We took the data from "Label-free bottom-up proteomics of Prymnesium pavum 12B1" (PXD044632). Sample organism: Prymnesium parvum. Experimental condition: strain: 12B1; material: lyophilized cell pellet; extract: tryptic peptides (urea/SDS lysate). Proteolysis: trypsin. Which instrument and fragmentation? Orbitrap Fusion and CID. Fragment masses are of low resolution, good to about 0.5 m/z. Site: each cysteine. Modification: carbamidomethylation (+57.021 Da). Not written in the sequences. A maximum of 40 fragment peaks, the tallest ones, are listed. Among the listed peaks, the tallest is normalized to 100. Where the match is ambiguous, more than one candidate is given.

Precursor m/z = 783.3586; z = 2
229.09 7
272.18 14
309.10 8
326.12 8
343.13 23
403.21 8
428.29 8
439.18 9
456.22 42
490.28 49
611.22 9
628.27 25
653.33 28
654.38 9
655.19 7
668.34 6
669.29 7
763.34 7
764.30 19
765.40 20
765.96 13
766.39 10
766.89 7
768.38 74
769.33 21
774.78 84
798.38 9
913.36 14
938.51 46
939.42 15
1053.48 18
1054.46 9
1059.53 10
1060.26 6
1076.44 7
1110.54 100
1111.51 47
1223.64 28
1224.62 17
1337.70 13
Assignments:
403.21,y3 +QQK
490.28,y4 +S
653.33,y5 +Y
768.38,y6 +D
938.51,y8 +GI
1053.48,y9 +D
1110.54,y10 +G
1223.64,y11 +L
1337.70,y12 +N
669.29,y12^2
229.09,b2 +NN
343.13,b3 +N
456.22,b4 +L
628.27,b6 +GD
798.38,b8 +GI
913.36,b9 +D
1076.44,b10 +Y
326.12,b3-NH3
439.18,b4-NH3
611.22,b6-NH3
668.34,b7-NH3
1059.53,b10-NH3
428.29,a4
774.78,parent-H2O^2
654.38,y5 M+1
769.33,y6 M+1
939.42,y8 M+1
1054.46,y9 M+1
1111.51,y10 M+1
1224.62,y11 M+1
Best match: NNNLGDGIDYSQQK
Match confidence: firm
Mods: none; Theoretical neutral mass: 1564.7118 Da; Intensity explained: 87%; From protein: Uncharacterized protein (AB1Y20_007605, A0AB34IVV2); Location: 258-271; Observed mass: 1564.703 Da; Order not shown by the fragments: G7-I8, Q12-K14